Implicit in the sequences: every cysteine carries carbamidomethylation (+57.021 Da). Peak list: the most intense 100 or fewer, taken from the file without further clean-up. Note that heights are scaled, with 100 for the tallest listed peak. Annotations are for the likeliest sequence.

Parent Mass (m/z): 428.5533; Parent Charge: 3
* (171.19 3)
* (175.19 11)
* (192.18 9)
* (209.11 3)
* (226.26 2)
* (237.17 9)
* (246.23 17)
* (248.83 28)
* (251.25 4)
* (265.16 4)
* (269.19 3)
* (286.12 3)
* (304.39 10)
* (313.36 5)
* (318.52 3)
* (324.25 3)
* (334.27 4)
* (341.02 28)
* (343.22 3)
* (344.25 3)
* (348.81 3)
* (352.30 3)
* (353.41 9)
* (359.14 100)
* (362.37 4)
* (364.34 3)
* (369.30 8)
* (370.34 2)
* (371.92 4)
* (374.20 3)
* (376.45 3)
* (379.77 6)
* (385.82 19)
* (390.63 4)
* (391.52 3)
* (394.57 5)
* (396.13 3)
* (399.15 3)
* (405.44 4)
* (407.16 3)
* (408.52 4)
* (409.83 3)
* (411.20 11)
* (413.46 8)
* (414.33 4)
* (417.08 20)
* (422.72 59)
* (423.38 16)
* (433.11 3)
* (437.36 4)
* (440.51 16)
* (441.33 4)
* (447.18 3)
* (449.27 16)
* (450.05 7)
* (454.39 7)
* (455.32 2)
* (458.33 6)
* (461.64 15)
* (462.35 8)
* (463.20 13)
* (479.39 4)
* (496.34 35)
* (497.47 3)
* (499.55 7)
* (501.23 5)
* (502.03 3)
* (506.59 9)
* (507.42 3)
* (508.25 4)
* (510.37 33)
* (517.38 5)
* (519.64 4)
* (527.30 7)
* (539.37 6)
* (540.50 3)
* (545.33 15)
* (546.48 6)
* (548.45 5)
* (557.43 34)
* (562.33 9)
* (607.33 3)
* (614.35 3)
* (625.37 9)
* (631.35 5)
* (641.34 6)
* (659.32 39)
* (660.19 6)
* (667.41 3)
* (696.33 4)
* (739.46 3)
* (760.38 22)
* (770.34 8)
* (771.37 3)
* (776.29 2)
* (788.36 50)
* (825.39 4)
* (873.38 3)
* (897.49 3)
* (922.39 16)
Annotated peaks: y1 (175.19), y2 (246.23), y3 (359.14), y4 (496.34), y4++ (248.83), y5 (625.37), y6 (739.46), y8 (897.49), y8++ (449.27), b2 (286.12), b4 (458.33), b5 (545.33), b6 (659.32), b7 (788.36), b8++ (463.20), y5-H2O++ (304.39), b2-NH3 (269.19), b7-H2O++ or y10+++ (385.82), p-H2O+++ (422.72), y4 M+1 (497.47), b5 M+1 (546.48), b6 M+1 (660.19)
Leading candidate: ERTASNEHLAR (firm, 99%)
Modifications: none
Chemical formula: C51H86N20O19
Protein: MICOS complex subunit MIC19 isoform X1 (CHCHD3, A0A6J0UCK6)
Position in protein: 150-160
Protein's organism: Pogona vitticeps

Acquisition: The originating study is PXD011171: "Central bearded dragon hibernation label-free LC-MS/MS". Sample source (organism): Pogona vitticeps. The digest was prepared with trypsin. The spectra were recorded on Orbitrap Fusion Lumos. Fragments were measured at unit resolution, so match them within 0.5 m/z.